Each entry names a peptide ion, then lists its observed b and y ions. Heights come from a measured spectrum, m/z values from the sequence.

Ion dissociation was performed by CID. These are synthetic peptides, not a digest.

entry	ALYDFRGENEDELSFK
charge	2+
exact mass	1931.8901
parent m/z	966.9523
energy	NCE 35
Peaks
mass=294.181, height=5 = y2
mass=381.213, height=14 = y3
mass=463.219, height=1 = b4
mass=476.730, height=3 = b8++
mass=494.297, height=12 = y4
mass=623.340, height=31 = y5
mass=655.786, height=2 = b11++
mass=662.312, height=1 = y11++
mass=720.307, height=4 = b12++
mass=735.847, height=100 = y12++
mass=738.367, height=11 = y6
mass=766.388, height=11 = b6
mass=776.849, height=2 = b13++
mass=793.360, height=5 = y13++
mass=820.365, height=2 = b14++
mass=823.410, height=2 = b7
mass=867.409, height=3 = y7
mass=874.892, height=11 = y14++
mass=931.434, height=3 = y15++
mass=952.452, height=18 = b8
mass=981.452, height=8 = y8
mass=1066.495, height=7 = b9
mass=1110.495, height=2 = y9
mass=1167.516, height=17 = y10
mass=1195.538, height=15 = b10
mass=1310.565, height=59 = b11
mass=1323.618, height=2 = y11
mass=1439.607, height=29 = b12
mass=1470.686, height=4 = y12
mass=1552.691, height=23 = b13
mass=1585.713, height=1 = y13
mass=1639.724, height=14 = b14
mass=1786.792, height=11 = b15
$$$$

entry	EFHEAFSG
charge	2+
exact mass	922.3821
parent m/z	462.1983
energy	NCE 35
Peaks
mass=163.071, height=59 = y2
mass=310.140, height=16 = y3
mass=324.143, height=4 = y6++
mass=381.177, height=6 = y4
mass=397.677, height=12 = y7++
mass=414.177, height=6 = b3
mass=424.682, height=100 = b7++
mass=510.219, height=4 = y5
mass=543.220, height=4 = b4
mass=614.257, height=14 = b5
mass=647.278, height=6 = y6
mass=761.325, height=84 = b6
mass=848.357, height=4 = b7
$$$$

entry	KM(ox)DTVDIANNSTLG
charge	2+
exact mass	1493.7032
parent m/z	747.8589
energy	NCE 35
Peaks
mass=276.138, height=2 = b2
mass=290.171, height=2 = y3
mass=377.203, height=3 = y4
mass=391.165, height=2 = b3
mass=445.718, height=2 = b8++
mass=491.246, height=4 = y5
mass=492.212, height=4 = b4
mass=502.740, height=2 = b9++
mass=559.761, height=7 = b10++
mass=591.281, height=31 = b5
mass=603.277, height=8 = b11++
mass=605.289, height=17 = y6
mass=653.801, height=48 = b12++
mass=676.326, height=58 = y7
mass=706.308, height=28 = b6
mass=710.343, height=40 = b13++
mass=789.410, height=15 = y8
mass=819.392, height=100 = b7
mass=890.429, height=37 = b8
mass=904.437, height=18 = y9
mass=1003.505, height=4 = y10
mass=1004.472, height=16 = b9
mass=1104.553, height=2 = y11
mass=1118.515, height=11 = b10
mass=1205.547, height=9 = b11
mass=1219.580, height=2 = y12
mass=1306.594, height=11 = b12
$$$$

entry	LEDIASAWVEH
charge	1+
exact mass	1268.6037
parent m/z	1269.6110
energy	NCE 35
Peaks
mass=384.188, height=10 = y3
mass=471.245, height=2 = b4
mass=542.282, height=14 = b5
mass=570.267, height=75 = y4
mass=629.314, height=6 = b6
mass=641.304, height=35 = y5
mass=700.351, height=23 = b7
mass=728.336, height=62 = y6
mass=799.373, height=48 = y7
mass=886.430, height=75 = b8
mass=912.457, height=90 = y8
mass=985.499, height=100 = b9
mass=1027.484, height=62 = y9
mass=1114.542, height=88 = b10
mass=1156.527, height=5 = y10
$$$$

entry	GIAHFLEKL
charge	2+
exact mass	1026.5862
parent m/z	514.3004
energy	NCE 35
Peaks
mass=171.113, height=5 = b2
mass=242.150, height=4 = b3
mass=260.197, height=15 = y2
mass=379.209, height=13 = b4
mass=384.706, height=2 = b7++
mass=389.239, height=7 = y3
mass=393.729, height=27 = y6++
mass=429.248, height=58 = y7++
mass=448.753, height=31 = b8++
mass=485.790, height=4 = y8++
mass=502.324, height=10 = y4
mass=526.277, height=9 = b5
mass=639.361, height=27 = b6
mass=649.392, height=25 = y5
mass=768.404, height=100 = b7
mass=786.451, height=19 = y6
mass=857.488, height=19 = y7
mass=896.499, height=10 = b8
$$$$

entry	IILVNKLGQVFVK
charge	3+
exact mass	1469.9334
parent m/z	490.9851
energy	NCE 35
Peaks
mass=227.175, height=15 = b2
mass=340.259, height=3 = b3
mass=439.328, height=1 = b4
mass=516.814, height=6 = y9++
mass=566.348, height=10 = y10++
mass=622.890, height=100 = y11++
mass=677.398, height=1 = y6
mass=679.432, height=7 = y12++
$$$$

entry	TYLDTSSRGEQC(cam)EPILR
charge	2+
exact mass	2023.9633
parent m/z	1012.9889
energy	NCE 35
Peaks
mass=498.340, height=46 = y4
mass=627.382, height=5 = y5
mass=629.322, height=2 = y10++
mass=672.838, height=3 = y11++
mass=716.354, height=3 = y12++
mass=766.878, height=100 = y13++
mass=787.413, height=6 = y6
mass=812.849, height=1 = b14++
mass=824.391, height=8 = y14++
mass=880.933, height=4 = y15++
mass=915.472, height=23 = y7
mass=924.442, height=10 = b8
mass=925.933, height=4 = b16++
mass=962.465, height=3 = y16++
mass=981.464, height=6 = b9
mass=1044.514, height=4 = y8
mass=1101.536, height=31 = y9
mass=1110.506, height=22 = b10
mass=1238.565, height=5 = b11
mass=1398.595, height=4 = b12
mass=1527.638, height=40 = b13
mass=1737.775, height=4 = b15
mass=1850.859, height=10 = b16
$$$$

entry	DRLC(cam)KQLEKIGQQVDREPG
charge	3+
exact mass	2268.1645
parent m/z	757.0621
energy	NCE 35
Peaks
mass=272.135, height=3 = b2
mass=273.129, height=1 = b4++
mass=302.135, height=5 = y3
mass=337.176, height=1 = b5++
mass=385.219, height=3 = b3
mass=401.205, height=3 = b6++
mass=458.236, height=38 = y4
mass=464.728, height=2 = y8++
mass=493.239, height=1 = y9++
mass=522.269, height=5 = b8++
mass=545.250, height=10 = b4
mass=549.781, height=2 = y10++
mass=573.263, height=18 = y5
mass=586.316, height=41 = b9++
mass=613.828, height=22 = y11++
mass=642.858, height=66 = b10++
mass=671.369, height=30 = b11++
mass=672.331, height=25 = y6
mass=673.345, height=17 = b5
mass=678.349, height=9 = y12++
mass=734.891, height=11 = y13++
mass=735.398, height=28 = b12++
mass=798.921, height=3 = y14++
mass=799.428, height=21 = b13++
mass=800.390, height=20 = y7
mass=801.404, height=12 = b6
mass=848.962, height=11 = b14++
mass=862.968, height=2 = y15++
mass=906.475, height=39 = b15++
mass=914.488, height=8 = b7
mass=928.448, height=18 = y8
mass=984.526, height=9 = b16++
mass=985.470, height=100 = y9
mass=999.525, height=10 = y17++
mass=1043.530, height=25 = b8
mass=1049.047, height=70 = b17++
mass=1097.573, height=1 = b18++
mass=1098.554, height=34 = y10
mass=1171.625, height=7 = b9
mass=1226.649, height=5 = y11
mass=1284.709, height=1 = b10
mass=1341.731, height=1 = b11
mass=1355.691, height=2 = y12
$$$$